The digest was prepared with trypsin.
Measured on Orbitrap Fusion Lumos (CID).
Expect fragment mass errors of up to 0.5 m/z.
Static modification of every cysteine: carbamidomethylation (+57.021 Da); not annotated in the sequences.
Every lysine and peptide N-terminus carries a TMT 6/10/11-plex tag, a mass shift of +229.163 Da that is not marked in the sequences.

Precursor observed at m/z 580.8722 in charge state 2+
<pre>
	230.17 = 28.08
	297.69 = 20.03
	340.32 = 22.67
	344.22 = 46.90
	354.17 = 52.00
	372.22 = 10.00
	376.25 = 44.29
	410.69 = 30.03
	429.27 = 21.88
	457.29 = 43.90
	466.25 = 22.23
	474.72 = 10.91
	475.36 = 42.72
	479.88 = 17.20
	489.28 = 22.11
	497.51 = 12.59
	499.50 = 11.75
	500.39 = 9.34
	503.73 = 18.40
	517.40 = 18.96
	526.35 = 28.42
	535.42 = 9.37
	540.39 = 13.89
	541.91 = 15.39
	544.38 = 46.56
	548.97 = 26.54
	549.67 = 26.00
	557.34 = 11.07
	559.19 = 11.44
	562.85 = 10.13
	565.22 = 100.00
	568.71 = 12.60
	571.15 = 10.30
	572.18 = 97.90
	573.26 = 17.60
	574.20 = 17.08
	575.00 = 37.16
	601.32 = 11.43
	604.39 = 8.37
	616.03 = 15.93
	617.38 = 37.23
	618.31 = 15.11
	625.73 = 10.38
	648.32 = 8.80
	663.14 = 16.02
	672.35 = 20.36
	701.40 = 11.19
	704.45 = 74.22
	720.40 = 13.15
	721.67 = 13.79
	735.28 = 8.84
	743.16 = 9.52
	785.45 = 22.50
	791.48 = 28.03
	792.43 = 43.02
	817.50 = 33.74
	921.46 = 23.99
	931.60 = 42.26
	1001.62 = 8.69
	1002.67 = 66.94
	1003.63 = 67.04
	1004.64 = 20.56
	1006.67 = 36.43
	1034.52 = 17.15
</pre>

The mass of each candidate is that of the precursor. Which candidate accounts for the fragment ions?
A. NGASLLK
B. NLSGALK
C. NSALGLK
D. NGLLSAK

Answer: B (NLSGALK).

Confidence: high, 99%
Ion assignments:
* 376.25 = y1
* 489.28 = y2
* 617.38 = y4
* 704.45 = y5
* 817.50 = y6
* 344.22 = b1
* 457.29 = b2
* 544.38 = b3
* 601.32 = b4
* 672.35 = b5
* 785.45 = b6
* 526.35 = b3-H2O
* 429.27 = a2
* 572.18 = precursor-H2O++
* 618.31 = y4 iso1